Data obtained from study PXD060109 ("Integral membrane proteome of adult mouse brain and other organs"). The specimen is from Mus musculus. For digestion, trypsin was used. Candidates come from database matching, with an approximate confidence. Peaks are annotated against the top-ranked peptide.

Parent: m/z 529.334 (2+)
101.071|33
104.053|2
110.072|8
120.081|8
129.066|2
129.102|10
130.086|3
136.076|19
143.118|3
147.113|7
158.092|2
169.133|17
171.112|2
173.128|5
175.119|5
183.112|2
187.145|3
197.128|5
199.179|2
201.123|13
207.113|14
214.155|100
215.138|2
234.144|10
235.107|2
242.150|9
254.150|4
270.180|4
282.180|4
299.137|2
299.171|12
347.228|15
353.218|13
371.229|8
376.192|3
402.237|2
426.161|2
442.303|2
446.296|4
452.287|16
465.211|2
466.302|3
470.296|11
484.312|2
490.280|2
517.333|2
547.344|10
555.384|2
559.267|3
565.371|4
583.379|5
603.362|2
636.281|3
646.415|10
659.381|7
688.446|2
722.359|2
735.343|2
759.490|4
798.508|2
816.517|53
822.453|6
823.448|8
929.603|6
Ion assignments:
147.113,y1
234.144,y2
347.228,y3
446.296,y4
547.344,y5
646.415,y6
759.490,y7
816.517,y8
929.603,y9
129.066,b1
242.150,b2
299.171,b3
129.102,y1-H2O
130.086,y1-NH3
798.508,y8-H2O
101.071,a1
214.155,a2
143.118,internal IG-CO
171.112,internal IG
173.128,internal VT-CO
183.112,internal VT-H2O
201.123,internal VT
270.180,internal GLV
371.229,internal GLVT
Candidates:
* [Carbamidomethyl]-AIGLVTVISK, probability 85%
Mods: carbamidomethylation on the N-terminus; Molecular formula: C48H88N12O14; Matched intensity: 62%; Bonds covered: 9 of 9; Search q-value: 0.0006; Organism: Mus musculus; Residues whose order the peaks leave open: none